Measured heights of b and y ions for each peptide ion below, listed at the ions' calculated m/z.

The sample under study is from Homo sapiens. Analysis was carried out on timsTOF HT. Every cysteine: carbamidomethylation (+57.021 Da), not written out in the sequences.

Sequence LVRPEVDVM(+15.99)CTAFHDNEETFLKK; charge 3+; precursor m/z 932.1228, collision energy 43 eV
275.208/614 [y2]
369.261/856 [b3]
388.292/132 [y3]
454.764/999 [b8²⁺]
535.360/482 [y4]
562.285/494 [y9²⁺]
595.356/494 [b5]
630.815/431 [y10²⁺]
636.408/758 [y5]
694.339/454 [b12²⁺]
694.425/316 [b6]
704.349/528 [y11²⁺]
739.867/488 [y12²⁺]
765.451/212 [y6]
790.391/735 [y13²⁺]
809.452/419 [b7]
836.403/396 [b14²⁺]
893.916/327 [b15²⁺]
908.520/574 [b8]
950.938/408 [b16²⁺]
1008.536/178 [y8]
1015.459/522 [b17²⁺]
1123.563/207 [y9]
1130.504/534 [b19²⁺]
1204.038/379 [b20²⁺]
1213.554/408 [y20²⁺]
1260.580/178 [b21²⁺]
1260.622/276 [y10]
1407.690/201 [y11]
1478.727/132 [y12]

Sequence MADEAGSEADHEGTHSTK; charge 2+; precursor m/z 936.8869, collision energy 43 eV
318.112/494 [b3]
335.193/422 [y3]
472.251/340 [y4]
518.192/721 [b5]
573.299/577 [y5]
575.213/803 [b6]
630.321/360 [y6]
662.245/453 [b7]
759.363/999 [y7]
791.288/639 [b8]
896.422/536 [y8]
977.352/278 [b10]
1011.449/494 [y9]
1082.486/258 [y10]
1114.411/463 [b11]
1211.529/443 [y11]
1298.561/474 [y12]
1355.582/402 [y13]
1426.619/309 [y14]
1670.689/381 [y16]

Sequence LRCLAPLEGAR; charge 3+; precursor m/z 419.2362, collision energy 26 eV
321.682/679 [y6²⁺]
430.223/423 [b3]
432.220/768 [y4]
545.304/423 [y5]
614.344/717 [b5]
642.357/999 [y6]
824.481/435 [b7]

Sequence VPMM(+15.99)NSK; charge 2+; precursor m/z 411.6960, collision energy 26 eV
234.145/916 [y2]
348.188/766 [y3]
495.223/649 [y4]
626.264/649 [y5]
723.316/999 [y6]

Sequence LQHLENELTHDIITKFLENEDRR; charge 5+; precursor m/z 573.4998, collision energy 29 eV
345.170/609 [y5²⁺]
466.233/284 [y7²⁺]
539.767/999 [y8²⁺]
603.815/695 [y9²⁺]
621.336/509 [b5]
665.823/681 [b11²⁺]
829.431/562 [b14²⁺]
864.421/311 [b7]

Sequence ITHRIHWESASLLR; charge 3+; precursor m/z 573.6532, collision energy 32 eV
379.725/864 [b6²⁺]
488.319/780 [y4]
508.299/552 [b4]
549.788/999 [y9²⁺]
559.356/572 [y5]
646.388/323 [y6]
684.381/708 [y11²⁺]
752.910/895 [y12²⁺]
758.442/978 [b6]
775.431/395 [y7]
803.434/603 [y13²⁺]
961.510/333 [y8]

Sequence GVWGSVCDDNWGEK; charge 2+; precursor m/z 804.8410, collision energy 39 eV
276.155/119 [y2]
333.177/194 [y3]
343.176/275 [b3]
400.198/153 [b4]
487.230/144 [b5]
519.256/275 [y4]
586.298/106 [b6]
633.299/150 [y5]
746.329/122 [b7]
748.326/431 [y6]
861.356/175 [b8]
863.353/353 [y7]
1023.384/999 [y8]
1122.452/131 [y9]
1209.484/240 [y10]
1266.505/109 [y11]
1276.505/153 [b11]
1452.585/137 [y12]

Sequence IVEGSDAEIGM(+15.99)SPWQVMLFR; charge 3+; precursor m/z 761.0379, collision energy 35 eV
435.271/999 [y3]
582.305/640 [y9²⁺]
665.380/704 [y5]
793.439/960 [y6]
1076.571/704 [y8]
1118.503/500 [b11]
1205.535/909 [b12]

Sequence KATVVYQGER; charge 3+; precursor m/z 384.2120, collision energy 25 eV
326.656/999 [y5²⁺]
361.183/488 [y3]
400.255/370 [b4]
489.242/330 [y4]
499.324/322 [b5]
652.305/385 [y5]
662.387/543 [b6]
751.373/228 [y6]

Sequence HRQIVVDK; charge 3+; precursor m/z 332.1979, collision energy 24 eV
262.140/687 [y2]
268.159/999 [b4²⁺]
294.167/492 [b2]
317.693/819 [b5²⁺]
361.208/476 [y3]
367.227/749 [b6²⁺]
422.226/414 [b3]
429.264/749 [y7²⁺]
460.277/258 [y4]
535.310/843 [b4]
573.361/382 [y5]
634.378/570 [b5]

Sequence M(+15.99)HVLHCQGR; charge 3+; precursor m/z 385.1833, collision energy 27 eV
232.140/562 [y2]
360.199/708 [y3]
384.170/320 [b3]
497.254/301 [b4]
520.230/999 [y4]
657.289/815 [y5]
770.373/727 [y6]
869.441/669 [y7]